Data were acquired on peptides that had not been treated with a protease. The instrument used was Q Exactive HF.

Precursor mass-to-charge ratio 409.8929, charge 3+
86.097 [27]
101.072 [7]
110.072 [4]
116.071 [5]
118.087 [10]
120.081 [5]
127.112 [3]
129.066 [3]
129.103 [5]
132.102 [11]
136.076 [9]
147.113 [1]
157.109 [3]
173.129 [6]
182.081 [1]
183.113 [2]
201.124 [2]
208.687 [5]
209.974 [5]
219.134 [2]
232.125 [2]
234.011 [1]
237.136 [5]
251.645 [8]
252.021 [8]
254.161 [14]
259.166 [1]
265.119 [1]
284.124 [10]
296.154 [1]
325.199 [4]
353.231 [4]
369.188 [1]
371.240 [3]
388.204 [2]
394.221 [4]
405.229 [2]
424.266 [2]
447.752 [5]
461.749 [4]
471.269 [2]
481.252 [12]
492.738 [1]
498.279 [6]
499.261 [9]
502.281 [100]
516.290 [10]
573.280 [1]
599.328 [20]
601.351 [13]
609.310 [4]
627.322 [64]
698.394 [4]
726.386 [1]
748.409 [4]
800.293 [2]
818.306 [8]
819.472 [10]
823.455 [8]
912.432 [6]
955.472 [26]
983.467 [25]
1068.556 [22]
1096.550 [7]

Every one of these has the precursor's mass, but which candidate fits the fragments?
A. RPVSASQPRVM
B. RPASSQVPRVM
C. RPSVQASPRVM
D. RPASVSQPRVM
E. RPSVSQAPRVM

Best fit: B

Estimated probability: 99%
Ion assignments: imm Q at 101.072, b2-NH3+ at 237.136, y4++ at 251.645, b2+ at 254.161, b3+ at 325.199, internal-VPR at 353.231, y3-NH3+ at 388.204, b4-H2O+ at 394.221, y3+ at 405.229, a5+ at 471.269, b5-H2O+ at 481.252, b5+ at 499.261, y4+ at 502.281, a6+ at 599.328, y5+ at 601.351, b6-H2O+ at 609.310, b6+ at 627.322, a7+ at 698.394, b7+ at 726.386